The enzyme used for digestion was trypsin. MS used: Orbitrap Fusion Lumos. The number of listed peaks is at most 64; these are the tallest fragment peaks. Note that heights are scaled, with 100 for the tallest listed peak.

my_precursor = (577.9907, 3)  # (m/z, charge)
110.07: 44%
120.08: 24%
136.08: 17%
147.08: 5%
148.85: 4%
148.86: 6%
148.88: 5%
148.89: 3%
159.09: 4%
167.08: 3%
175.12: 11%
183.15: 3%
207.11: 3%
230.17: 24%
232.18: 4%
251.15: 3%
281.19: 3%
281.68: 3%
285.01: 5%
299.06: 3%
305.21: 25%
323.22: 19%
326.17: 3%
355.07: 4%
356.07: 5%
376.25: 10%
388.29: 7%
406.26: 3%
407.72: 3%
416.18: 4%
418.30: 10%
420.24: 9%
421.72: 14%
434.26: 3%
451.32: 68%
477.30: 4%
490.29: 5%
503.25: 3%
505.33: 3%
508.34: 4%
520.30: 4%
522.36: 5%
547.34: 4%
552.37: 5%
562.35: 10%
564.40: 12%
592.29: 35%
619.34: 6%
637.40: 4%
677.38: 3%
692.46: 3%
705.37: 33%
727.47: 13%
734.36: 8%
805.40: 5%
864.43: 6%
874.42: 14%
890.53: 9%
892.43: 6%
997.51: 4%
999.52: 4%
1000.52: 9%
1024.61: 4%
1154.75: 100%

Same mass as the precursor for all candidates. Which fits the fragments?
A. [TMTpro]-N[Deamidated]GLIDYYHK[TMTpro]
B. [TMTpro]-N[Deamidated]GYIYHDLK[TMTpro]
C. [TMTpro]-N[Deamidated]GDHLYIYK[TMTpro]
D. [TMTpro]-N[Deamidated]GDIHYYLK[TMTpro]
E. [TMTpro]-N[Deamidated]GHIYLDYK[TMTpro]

D fits best.

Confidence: 99%
Fragment annotation:
  451.32 y1
  564.40 y2
  727.47 y3
  890.53 y4
  420.24 b1
  592.29 b3
  705.37 b4
  421.72 b5 2+
  503.25 b6 2+
  677.38 a4
  110.07 imm. H
  136.08 imm. Y
  305.21 intact tag